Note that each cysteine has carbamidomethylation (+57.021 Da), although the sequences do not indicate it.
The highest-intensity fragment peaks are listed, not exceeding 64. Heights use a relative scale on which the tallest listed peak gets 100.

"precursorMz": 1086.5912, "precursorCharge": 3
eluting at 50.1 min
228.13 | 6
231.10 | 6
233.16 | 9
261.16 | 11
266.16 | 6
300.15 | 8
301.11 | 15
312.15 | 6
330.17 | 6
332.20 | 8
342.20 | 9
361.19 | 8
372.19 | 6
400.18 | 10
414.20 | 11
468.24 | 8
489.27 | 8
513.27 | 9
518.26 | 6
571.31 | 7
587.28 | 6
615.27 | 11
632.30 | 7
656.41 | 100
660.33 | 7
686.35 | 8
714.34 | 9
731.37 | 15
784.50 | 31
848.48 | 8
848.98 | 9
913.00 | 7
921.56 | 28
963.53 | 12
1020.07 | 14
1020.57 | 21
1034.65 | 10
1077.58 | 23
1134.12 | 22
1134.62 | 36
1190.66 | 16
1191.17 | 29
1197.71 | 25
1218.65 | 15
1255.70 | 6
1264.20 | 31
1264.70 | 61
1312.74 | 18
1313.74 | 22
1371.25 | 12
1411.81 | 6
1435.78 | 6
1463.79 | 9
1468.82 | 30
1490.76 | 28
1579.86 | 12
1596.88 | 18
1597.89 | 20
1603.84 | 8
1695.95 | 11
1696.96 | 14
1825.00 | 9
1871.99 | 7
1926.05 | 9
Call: AFLGENVFLLDLTEVQGVDYLHKPTGILR (very high, 99%)
Modifications: none
Molecular formula: C151H237N37O43
Theoretical neutral mass: 3256.7496 Da
Precursor error: +0.7 ppm
Explained intensity: 86%
Bonds covered: 20 of 28
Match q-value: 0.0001
Protein: Arginine decarboxylase (COPRO5265_0657, B5Y8A8)
Organism: Coprothermobacter proteolyticus
Order taken from the database: A1-L3, G4-E5, P24-R29
Explained peaks: y6 (656.41) | y7 (784.50) | y8 (921.56) | y9 (1034.65) | y10 (1197.71) | y11 (1312.74) | y12 (1411.81) | y13 (1468.82) | y14 (1596.88) | y15 (1695.95) | y15^2+ (848.48) | y16 (1825.00) | y16^2+ (913.00) | y17 (1926.05) | y17^2+ (963.53) | y18^2+ (1020.07) | y19^2+ (1077.58) | y20^2+ (1134.12) | y21^2+ (1190.66) | y22^2+ (1264.20) | y23^2+ (1313.74) | y26^2+ (1463.79) | b3 (332.20) | b5 (518.26) | b6 (632.30) | b7 (731.37) | y14-NH3 (1579.86) | b6-NH3 (615.27) | b7-NH3 (714.34) | internal VQ (228.13) | internal TE (231.10) | internal FL-CO (233.16) | internal FL (261.16) | internal HK (266.16) | internal LGE (300.15) | internal GEN (301.11) | internal DLT-H2O (312.15) | internal DLT (330.17) | internal LLD (342.20) | internal NVF (361.19) | internal GENV (400.18) | internal LGEN (414.20) | internal FLLD (489.27) | y15^2+ isotope (848.98) | y18^2+ isotope (1020.57) | y20^2+ isotope (1134.62) | y21^2+ isotope (1191.17) | y22^2+ isotope (1264.70) | y14 isotope (1597.89) | y15 isotope (1696.96)

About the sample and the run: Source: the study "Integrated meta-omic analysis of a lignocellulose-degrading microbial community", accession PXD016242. Sample conditions: organism: SEM1b microbial consortium (Ruminiclostridium thermocellum, Coprothermobacter proteolyticus, Methanothermobacter thermautotrophicus and others); material: cells from culture; medium: spruce cellulose medium; time: 18 h. Proteins were subjected to digestion with trypsin. Precursors were fragmented using HCD; instrument: Q Exactive.